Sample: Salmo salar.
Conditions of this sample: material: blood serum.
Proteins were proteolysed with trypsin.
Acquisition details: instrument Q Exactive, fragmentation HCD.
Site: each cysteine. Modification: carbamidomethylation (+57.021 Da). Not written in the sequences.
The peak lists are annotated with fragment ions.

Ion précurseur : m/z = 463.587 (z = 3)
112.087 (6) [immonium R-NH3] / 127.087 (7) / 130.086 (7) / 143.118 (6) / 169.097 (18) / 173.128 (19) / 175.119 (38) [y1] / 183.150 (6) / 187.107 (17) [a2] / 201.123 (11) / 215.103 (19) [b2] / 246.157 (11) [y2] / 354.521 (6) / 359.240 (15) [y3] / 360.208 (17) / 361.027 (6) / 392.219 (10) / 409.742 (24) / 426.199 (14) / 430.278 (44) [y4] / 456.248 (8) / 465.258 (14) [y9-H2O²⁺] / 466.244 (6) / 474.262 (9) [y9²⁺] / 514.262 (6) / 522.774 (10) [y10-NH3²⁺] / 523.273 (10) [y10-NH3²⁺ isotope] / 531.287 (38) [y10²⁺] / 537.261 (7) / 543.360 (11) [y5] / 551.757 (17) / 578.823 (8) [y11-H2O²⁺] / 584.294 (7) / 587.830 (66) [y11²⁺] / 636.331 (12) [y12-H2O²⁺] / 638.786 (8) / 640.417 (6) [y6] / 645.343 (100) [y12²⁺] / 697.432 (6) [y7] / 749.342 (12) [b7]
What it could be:
  VDINEVGPLALAR, carrying a sodium ion in place of a proton (+21.982 Da) at an undetermined site | 0.90
Neutral mass: 1387.739 Da